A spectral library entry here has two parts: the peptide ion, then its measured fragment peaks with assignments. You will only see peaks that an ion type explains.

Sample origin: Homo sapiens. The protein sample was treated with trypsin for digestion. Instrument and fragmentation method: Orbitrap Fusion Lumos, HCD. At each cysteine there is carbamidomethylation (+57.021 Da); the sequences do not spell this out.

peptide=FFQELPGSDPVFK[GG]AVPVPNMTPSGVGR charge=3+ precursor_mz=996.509
169.133(2%) <internal PV-CO>;
175.119(1%) <y1>;
197.128(2%) <internal PV>;
212.104(1%) <internal PN>;
232.140(2%) <y2>;
240.098(1%) <internal QE-H2O>;
258.108(7%) <internal QE>;
267.149(5%) <a2>;
276.135(4%) <internal FQ>;
295.145(3%) <b2>;
357.141(7%) <internal PGSD>;
371.194(7%) <internal QEL>;
405.178(4%) <internal FQE>;
413.251(4%) <internal K[GG]AV>;
423.204(7%) <b3>;
461.254(2%) <internal FK[GG]A>;
508.254(8%) <y10^2>;
518.261(5%) <internal FQEL>;
524.251(3%) <a4>;
534.235(1%) <b4-H2O>;
552.247(16%) <b4>;
560.320(4%) <internal VFK[GG]A>;
572.317(8%) <y6>;
586.334(2%) <internal PVFK[GG]>;
606.315(3%) <y12^2>;
637.333(6%) <a5>;
648.308(1%) <b5-NH3>;
657.371(4%) <internal PVFK[GG]A>;
665.331(10%) <b5>;
673.361(3%) <y7>;
756.439(7%) <internal PVFK[GG]AV>;
804.402(3%) <y8>;
885.982(1%) <y16^2>;
918.445(1%) <y9>;
984.033(5%) <y18^2>;
1015.501(33%) <y10>;
1153.596(3%) <y22-NH3^2>;
1162.099(31%) <y22^2>;
1194.595(3%) <y12-NH3>;
1209.622(2%) <y23-H2O^2>;
1211.621(100%) <y12>;
1217.593(2%) <b11>;
1310.689(11%) <y13>;
1364.654(1%) <b12>;
1365.662(2%) <b12 M+1>;
1381.723(10%) <y14>;
1623.858(3%) <y15>;
1770.923(2%) <y16>
Conf.: 0.99

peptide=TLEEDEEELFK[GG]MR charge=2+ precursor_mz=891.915
175.119(20%) <y1>;
187.144(100%) <a2>;
215.139(47%) <b2>;
259.090(20%) <internal EE>;
306.159(28%) <y2>;
344.179(24%) <b3>;
356.111(10%) <internal EED-H2O>;
374.120(21%) <internal EED>;
548.296(44%) <y3>;
695.368(50%) <y4>;
808.448(57%) <y5>;
937.492(46%) <y6>;
1066.536(52%) <y7>;
1195.579(56%) <y8>;
1310.610(56%) <y9>;
1439.645(68%) <y10>;
1550.684(17%) <y11-H2O>;
1568.691(54%) <y11>
Conf.: 0.99